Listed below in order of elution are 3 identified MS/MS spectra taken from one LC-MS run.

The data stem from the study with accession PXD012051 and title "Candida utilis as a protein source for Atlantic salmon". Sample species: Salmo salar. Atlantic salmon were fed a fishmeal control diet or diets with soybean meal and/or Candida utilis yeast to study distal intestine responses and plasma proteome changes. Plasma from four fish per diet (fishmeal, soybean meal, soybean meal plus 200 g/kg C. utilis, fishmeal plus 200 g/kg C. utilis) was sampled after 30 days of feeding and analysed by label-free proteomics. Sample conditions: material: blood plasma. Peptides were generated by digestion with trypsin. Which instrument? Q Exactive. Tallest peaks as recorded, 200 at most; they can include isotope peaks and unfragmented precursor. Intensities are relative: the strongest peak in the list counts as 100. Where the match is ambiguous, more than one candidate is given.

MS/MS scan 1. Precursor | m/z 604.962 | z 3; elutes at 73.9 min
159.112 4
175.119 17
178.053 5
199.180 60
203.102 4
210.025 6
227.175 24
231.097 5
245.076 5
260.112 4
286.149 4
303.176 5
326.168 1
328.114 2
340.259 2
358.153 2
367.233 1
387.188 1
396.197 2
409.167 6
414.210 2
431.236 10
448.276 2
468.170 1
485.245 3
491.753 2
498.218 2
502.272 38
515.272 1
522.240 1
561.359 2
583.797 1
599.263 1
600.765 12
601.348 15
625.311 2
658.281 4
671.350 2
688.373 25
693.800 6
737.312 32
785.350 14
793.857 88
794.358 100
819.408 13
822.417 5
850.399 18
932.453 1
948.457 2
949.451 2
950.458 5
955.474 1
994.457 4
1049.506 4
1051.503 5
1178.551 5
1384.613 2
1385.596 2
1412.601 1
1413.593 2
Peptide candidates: {"IILSADETEMSVAQQR and a sodium ion in place of a proton (+21.982 Da), position not fixed by the fragments": 0.90}
Protein match: Leucine-rich repeat-containing protein DDB_G0290503 isoform X1 (LOC106569441, A0ABM3CUI0) | Location: 2152-2167 | Organism: Salmo salar
Annotated peaks:
mz,ion
175.119,y1
303.176,y2
431.236,y3
502.272,y4
688.373,y6
819.408,y7
948.457,y8
1049.506,y9
600.765,y10²⁺
658.281,y11²⁺
693.800,y12²⁺
737.312,y13²⁺
793.857,y14²⁺
850.399,y15²⁺
227.175,b2
340.259,b3
286.149,y2-NH3
414.210,y3-NH3
485.245,y4-NH3
671.350,y6-NH3
785.350,y14-NH3²⁺
199.180,a2
203.102,TE-CO internal
231.097,TE internal
387.188,LSAD internal
794.358,y14²⁺ iso1

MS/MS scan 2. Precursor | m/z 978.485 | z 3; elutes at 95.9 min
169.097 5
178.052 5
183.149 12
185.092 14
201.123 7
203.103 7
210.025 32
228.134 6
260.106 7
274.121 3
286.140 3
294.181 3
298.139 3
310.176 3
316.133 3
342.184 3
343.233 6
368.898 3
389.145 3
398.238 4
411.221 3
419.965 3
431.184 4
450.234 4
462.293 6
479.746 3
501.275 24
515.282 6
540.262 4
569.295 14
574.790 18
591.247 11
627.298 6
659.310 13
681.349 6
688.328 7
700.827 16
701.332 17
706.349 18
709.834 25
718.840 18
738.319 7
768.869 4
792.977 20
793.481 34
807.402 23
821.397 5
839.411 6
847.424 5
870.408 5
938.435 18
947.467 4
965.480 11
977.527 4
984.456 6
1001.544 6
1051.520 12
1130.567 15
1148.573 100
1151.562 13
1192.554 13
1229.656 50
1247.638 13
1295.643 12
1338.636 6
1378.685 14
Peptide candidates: {"TTMQEFKVDATTTVMVPLMTHTGTYK selected as M+2": 0.99}
Molecular formula: C128H207N31O41S3 | Protein match: Angiotensinogen (ANGT, B5X4A7) | Location: 269-294 | Organism: Salmo salar | Residues the ladder does not order: M3-E5, K7-V8, D9-A10, T11-V14, T22-G23, Y25-K26
Annotated peaks:
mz,ion
310.176,y2
411.221,y3
569.295,y5
706.349,y6
807.402,y7
938.435,y8
1051.520,y9
1148.573,y10
574.790,y10²⁺
1247.638,y11
1378.685,y12
203.103,b2
591.247,b5
738.319,b6
965.480,b8
1151.562,b10
450.234,y4-H2O
688.328,y6-H2O
1130.567,y10-H2O
1229.656,y11-H2O
185.092,b2-H2O
316.133,b3-H2O
947.467,b8-H2O
718.840,b13-H2O²⁺
768.869,b14-NH3²⁺
201.123,TV internal
260.106,MQ internal
286.140,VDA internal
342.184,PLM internal

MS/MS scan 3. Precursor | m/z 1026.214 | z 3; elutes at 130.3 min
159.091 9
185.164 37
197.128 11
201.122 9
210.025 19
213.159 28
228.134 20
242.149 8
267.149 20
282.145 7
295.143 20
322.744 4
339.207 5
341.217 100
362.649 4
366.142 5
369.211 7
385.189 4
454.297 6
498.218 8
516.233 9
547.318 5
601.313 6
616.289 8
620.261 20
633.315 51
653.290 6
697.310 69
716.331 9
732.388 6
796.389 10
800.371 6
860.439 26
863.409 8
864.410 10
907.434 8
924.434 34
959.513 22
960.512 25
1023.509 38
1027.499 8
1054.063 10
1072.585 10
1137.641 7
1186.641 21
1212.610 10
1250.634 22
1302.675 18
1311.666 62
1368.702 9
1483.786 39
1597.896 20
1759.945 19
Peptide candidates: {"LVQLPTTTDSFLYLGAEYMSTIRSLKK selected as M+1": 0.90}
Molecular formula: C140H227N33O42S | Residues the ladder does not order: L1-V2, P5-T6, T7-D9, S10-L12, Y13-L14, G15-K27
Annotated peaks:
mz,ion
1483.786,y13
1759.945,y15
1054.063,y18²⁺
1212.610,y21²⁺
1311.666,y23²⁺
213.159,b2
341.217,b3
454.297,b4
1302.675,y23-H2O²⁺
185.164,a2
242.149,LGA internal